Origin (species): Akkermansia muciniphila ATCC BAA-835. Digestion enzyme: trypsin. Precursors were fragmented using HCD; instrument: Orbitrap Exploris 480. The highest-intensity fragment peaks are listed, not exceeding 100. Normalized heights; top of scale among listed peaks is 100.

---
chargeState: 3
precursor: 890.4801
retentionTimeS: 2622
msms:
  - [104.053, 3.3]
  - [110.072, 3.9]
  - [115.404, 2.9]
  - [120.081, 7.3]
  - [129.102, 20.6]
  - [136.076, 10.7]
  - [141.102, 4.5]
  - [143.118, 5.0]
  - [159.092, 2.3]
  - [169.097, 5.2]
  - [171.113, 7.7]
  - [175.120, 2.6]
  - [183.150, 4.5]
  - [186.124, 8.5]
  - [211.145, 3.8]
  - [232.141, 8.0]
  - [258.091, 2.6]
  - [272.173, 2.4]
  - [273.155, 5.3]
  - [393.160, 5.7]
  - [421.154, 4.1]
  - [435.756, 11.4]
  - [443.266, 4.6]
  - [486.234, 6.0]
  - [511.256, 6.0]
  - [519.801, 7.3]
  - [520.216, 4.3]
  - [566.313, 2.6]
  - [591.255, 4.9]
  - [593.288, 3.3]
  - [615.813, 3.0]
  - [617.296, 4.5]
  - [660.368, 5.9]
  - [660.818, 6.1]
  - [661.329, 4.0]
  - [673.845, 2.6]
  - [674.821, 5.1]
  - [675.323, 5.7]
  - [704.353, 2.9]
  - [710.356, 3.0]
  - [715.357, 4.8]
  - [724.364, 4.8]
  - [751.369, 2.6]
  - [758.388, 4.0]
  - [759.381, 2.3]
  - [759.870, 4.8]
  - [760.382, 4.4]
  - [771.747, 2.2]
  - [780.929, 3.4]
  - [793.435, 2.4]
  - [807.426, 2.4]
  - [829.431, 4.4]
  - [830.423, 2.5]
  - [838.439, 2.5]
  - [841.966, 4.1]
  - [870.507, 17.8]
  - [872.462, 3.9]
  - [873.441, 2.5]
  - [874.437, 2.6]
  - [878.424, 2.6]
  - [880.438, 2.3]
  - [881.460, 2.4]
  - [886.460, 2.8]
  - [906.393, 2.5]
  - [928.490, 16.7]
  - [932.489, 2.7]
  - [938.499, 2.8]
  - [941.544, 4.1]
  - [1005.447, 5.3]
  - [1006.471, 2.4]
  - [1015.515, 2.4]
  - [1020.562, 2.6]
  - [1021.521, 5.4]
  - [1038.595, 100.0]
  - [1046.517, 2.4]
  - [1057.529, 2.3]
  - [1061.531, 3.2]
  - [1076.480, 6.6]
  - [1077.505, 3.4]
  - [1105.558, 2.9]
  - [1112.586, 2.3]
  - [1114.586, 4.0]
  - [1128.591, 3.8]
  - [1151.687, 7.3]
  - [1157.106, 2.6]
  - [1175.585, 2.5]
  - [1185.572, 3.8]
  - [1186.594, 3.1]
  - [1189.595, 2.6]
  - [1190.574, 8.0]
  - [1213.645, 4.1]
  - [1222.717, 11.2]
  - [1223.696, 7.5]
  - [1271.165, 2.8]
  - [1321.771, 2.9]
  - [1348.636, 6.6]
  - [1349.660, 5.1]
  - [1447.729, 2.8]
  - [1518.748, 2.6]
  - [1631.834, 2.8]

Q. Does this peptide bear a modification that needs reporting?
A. No reportable modification.

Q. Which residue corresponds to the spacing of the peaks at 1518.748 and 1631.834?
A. A gap of 113.086 fits leucine or isoleucine (L/I), residue mass 113.084.

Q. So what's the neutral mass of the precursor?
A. In daltons, 2668.418, from (m/z − 1.00728) × 3.

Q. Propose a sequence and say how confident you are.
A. VASGKPPYQPCGYVALPAPLSLLDGR
Confidence: almost certain, 99%

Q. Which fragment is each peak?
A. 1038.595 (y10) | 870.507 (y8) | 928.490 (b9) | 435.756 (y8^2) | 1222.717 (y12) | 136.076 (imm Y) | 186.124 (internal GK) | 232.141 (y2) | 171.113 (b2) | 1151.687 (y11) | 519.801 (y10^2) | 1348.636 (b13) | 486.234 (internal PPYQ) | 660.368 (y6) | 675.323 (b13^2+i) | 273.155 (internal SGK) | 169.097 (internal PA) | 674.821 (b13^2) | 143.118 (a2) | 715.357 (b14-18^2) | 759.870 (b15^2) | 724.364 (b14^2) | 443.266 (b5) | 141.102 (internal PA-28) | 183.150 (internal LP-28) | 421.154 (internal PCGY) | 941.544 (y9) | 1185.572 (b12) | 211.145 (internal LP) | 593.288 (b12^2) | 1105.558 (y21-17^2) | 1321.771 (y13) | 1631.834 (b16) | 751.369 (b15-17^2) | 175.120 (y1) | 258.091 (internal PCG) | 1518.748 (b15)

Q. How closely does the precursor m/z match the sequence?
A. The calculated m/z comes out at 890.4755, for an error of +5.2 ppm.